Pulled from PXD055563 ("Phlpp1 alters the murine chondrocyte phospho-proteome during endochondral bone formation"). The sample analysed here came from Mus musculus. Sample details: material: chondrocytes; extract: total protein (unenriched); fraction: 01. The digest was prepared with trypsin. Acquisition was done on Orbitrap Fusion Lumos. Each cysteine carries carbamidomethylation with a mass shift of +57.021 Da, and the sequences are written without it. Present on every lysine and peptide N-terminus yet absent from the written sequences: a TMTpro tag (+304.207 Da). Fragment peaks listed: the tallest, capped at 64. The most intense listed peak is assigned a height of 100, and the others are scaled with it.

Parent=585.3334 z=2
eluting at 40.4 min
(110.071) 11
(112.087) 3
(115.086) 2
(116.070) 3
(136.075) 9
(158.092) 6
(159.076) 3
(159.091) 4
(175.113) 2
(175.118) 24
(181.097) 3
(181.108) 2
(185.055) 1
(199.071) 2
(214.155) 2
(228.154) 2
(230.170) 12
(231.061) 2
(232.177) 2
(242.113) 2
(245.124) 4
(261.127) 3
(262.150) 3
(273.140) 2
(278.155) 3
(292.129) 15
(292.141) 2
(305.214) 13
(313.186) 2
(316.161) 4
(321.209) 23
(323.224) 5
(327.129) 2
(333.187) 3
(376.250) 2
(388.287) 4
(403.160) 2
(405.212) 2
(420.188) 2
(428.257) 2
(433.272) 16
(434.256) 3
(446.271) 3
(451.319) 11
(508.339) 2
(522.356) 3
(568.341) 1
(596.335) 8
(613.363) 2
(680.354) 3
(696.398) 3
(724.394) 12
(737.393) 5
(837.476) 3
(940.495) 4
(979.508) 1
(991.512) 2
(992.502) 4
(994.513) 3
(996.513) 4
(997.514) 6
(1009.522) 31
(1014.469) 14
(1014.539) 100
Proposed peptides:
- QYQIASR: secure
Theoretical neutral mass: 1168.6525 Da | Mass error: -0.2 ppm | Matched intensity: 29% | Backbone bonds with an ion: 6 of 6 | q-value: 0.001
Identified fragments: R-NH3 immonium at 112.087 | Y immonium at 136.075 | y1-NH3+ at 158.092 | y1+ at 175.118 | y2-NH3+ at 245.124 | y2+ at 262.150 | intact tag at 305.214 | internal QIA at 313.186 | y3-NH3+ at 316.161 | y3+ at 333.187 | internal YQI at 405.212 | y4-H2O+ at 428.257 | b1+ at 433.272 | y4+ at 446.271 | a2+ at 568.341 | b2+ at 596.335 | a3+ at 696.398 | b3+ at 724.394 | y6+ at 737.393 | b4+ at 837.476